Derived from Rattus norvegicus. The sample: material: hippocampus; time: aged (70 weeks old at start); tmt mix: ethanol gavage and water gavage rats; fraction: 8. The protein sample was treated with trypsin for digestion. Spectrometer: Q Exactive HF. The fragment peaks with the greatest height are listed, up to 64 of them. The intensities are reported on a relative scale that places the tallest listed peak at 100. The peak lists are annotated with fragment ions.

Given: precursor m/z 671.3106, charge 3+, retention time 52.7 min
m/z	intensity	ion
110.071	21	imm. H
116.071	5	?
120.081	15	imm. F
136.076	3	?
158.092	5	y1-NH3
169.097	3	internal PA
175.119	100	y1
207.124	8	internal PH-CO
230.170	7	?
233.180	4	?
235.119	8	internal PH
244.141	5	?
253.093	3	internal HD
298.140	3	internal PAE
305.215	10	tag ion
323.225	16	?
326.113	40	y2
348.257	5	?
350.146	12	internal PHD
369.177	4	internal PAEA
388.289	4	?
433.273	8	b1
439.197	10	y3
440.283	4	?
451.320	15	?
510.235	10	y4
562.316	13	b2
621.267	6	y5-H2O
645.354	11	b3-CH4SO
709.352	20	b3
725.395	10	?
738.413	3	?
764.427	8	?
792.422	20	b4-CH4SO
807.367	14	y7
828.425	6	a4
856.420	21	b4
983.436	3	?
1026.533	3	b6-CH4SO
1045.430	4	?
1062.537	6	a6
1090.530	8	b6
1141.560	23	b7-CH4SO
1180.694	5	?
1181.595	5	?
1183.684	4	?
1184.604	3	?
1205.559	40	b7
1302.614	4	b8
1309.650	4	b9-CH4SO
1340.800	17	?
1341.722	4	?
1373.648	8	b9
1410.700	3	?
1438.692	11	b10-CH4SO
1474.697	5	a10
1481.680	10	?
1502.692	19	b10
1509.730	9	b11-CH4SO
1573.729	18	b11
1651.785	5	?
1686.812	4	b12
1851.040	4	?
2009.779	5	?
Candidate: [+304.2071]-QEM[+15.9949]FPHDPAEALC[+47.9847]R
Reliability: very likely
Modified residues: a TMTpro tag on the N-terminus, oxidation on M3 and trioxidation on C13
Formula: C78[13C]7H131N21[15N]2O29S2
Precursor error: -0.0 ppm
Matched intensity: 77%
Bonds covered: 12 of 13
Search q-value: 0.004
Order not fixed by the main ion series: P5-H6